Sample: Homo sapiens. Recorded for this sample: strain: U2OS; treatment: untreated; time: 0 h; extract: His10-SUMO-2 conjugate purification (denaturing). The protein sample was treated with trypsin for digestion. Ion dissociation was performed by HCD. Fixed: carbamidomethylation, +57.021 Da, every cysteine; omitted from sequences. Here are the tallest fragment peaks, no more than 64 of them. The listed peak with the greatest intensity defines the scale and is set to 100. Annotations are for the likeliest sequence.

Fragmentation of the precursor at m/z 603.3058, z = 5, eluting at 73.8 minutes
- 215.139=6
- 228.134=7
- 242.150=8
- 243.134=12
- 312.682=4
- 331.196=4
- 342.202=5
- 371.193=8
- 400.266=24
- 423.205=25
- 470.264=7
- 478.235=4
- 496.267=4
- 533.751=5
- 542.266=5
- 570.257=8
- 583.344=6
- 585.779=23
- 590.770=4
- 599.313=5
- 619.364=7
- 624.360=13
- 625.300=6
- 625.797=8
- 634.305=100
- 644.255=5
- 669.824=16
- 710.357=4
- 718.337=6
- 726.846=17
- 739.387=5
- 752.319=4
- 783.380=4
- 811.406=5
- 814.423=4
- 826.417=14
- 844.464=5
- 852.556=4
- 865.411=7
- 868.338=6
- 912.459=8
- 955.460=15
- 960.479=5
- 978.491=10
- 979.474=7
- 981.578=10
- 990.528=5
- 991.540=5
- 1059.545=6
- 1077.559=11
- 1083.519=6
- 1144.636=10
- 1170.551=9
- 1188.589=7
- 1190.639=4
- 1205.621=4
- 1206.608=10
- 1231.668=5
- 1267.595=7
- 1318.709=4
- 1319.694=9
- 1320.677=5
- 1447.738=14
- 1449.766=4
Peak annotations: 215.139 = internal IE-CO, 228.134 = internal LN, 242.150 = b3, 243.134 = internal IE, 312.682 = y5^2+, 342.202 = internal IEV, 371.193 = b4, 400.266 = y3, 423.205 = y11^3+, 470.264 = b5, 478.235 = y8^2+, 533.751 = y9-NH3^2+, 542.266 = y9^2+, 583.344 = b6, 585.779 = y10^2+, 624.360 = y5, 625.300 = y11-H2O^2+, 625.797 = y11-NH3^2+, 634.305 = y11^2+, 644.255 = internal PSQESD, 669.824 = y12^2+, 718.337 = y13-NH3^2+, 726.846 = y13^2+, 739.387 = y6, 783.380 = y14^2+, 826.417 = y7, 955.460 = y8, 981.578 = b9, 1083.519 = y9, 1144.636 = b10, 1170.551 = y10, 1231.668 = b11, 1267.595 = y11, 1318.709 = b12, 1447.738 = b13
Interpretation: GAIEVLIREYSSELNAPSQESDSHPRK, 99%
Modifications: none
Elemental formula: C128H206N38O46
Calculated mass: 3011.4948 Da
Precursor error: -0.7 ppm
Explained intensity: 71%
Backbone bonds with an ion: 19 of 26
Taxon: Homo sapiens
Precursor neutral mass: 3011.493 Da
Stretches of unproven order: G1-I3, I7-E9, S23-H24, P25-K27